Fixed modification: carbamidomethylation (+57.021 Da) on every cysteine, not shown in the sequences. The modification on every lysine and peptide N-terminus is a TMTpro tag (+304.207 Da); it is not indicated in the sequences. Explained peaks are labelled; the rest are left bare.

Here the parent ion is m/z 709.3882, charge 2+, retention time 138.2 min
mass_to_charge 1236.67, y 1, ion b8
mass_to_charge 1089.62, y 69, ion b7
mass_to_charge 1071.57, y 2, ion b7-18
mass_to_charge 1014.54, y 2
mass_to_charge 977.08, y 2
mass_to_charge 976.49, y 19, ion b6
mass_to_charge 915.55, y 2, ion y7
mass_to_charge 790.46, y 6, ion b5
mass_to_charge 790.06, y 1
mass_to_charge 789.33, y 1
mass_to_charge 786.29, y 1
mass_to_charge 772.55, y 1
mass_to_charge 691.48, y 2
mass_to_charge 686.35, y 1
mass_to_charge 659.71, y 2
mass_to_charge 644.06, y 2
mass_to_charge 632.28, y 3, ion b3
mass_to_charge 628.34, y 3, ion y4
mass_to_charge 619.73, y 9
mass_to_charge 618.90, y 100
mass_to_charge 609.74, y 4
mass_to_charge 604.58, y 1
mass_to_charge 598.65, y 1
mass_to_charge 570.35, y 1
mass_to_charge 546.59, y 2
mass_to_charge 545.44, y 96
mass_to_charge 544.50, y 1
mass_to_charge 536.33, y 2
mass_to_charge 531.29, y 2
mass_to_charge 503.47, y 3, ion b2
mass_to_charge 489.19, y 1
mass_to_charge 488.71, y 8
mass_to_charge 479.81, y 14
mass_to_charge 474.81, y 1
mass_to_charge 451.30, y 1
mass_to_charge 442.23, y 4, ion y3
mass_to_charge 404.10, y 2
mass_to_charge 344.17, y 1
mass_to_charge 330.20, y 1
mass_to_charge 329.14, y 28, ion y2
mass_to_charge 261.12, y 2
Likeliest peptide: VVEGTWIFY
Match confidence: confident, 99%
PTMs: only the fixed ones
Monoisotopic mass: 1416.7614 Da
Precursor mass error: +0.3 ppm
Cleavages seen: 6 of 8
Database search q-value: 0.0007
Source protein: Gamma-crystallin S (Crygs, O35486)
Location: 132-140

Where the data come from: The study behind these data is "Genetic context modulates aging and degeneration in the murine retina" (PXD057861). The sample derives from Mus musculus. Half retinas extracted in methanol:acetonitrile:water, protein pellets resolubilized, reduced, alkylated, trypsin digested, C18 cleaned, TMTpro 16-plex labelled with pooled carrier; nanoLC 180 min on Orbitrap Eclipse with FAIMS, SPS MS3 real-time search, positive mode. Digestion: trypsin. Mass spectrometer: Orbitrap Eclipse. Fragmentation method: CID. Fragment masses are of low resolution, good to about 0.5 m/z.